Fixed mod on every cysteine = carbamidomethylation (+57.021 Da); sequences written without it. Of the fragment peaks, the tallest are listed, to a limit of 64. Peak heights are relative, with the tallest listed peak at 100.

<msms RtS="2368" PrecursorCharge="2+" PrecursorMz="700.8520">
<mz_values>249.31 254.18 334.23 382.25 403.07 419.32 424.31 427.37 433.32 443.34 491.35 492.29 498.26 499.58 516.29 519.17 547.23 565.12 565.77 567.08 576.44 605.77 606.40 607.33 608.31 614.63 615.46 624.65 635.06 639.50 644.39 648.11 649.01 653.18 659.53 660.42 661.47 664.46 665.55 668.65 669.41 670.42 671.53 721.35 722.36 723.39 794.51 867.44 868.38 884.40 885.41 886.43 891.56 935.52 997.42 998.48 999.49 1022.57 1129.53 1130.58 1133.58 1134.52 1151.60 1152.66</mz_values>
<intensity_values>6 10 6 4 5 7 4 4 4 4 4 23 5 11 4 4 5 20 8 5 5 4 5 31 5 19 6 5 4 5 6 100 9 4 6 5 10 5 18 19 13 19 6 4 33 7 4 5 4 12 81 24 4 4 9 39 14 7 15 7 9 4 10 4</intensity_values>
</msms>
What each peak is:
ion	m/z
y4	492.29
y5	607.33
y6	722.36
y7	885.41
y7²⁺	443.34
y8	998.48
y9	1129.53
y11²⁺	665.55
b4	403.07
b5	516.29
b7	794.51
y7-H2O	867.44
b3-H2O	254.18
b5-H2O	498.26
b6-H2O	661.47
y5 M+1	608.31
y6 M+1	723.39
y7 M+1	886.43
y8 M+1	999.49
y9 M+1	1130.58
Hits: {"ATVMLYDDGNK[Label:13C(6)15N(2)]R[Label:13C(6)15N(4)]": "99%"}
PTMs: a heavy SILAC label on K11 and a heavy SILAC label on R12 | Elemental formula: C46[13C]12H95N11[15N]6O20S | Calculated monoisotopic mass: 1399.6885 Da | Precursor mass error: +0.7 ppm | Matched intensity: 46% | Backbone bonds with an ion: 7 of 11 | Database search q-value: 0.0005 | Protein match: Vasodilator-stimulated phosphoprotein (VASP, P50552)

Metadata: Organism(s): Homo sapiens. Proteins were cut into peptides with trypsin. Run on LTQ Orbitrap Velos, fragmented with CID. Fragment m/z values are accurate only to about 0.5.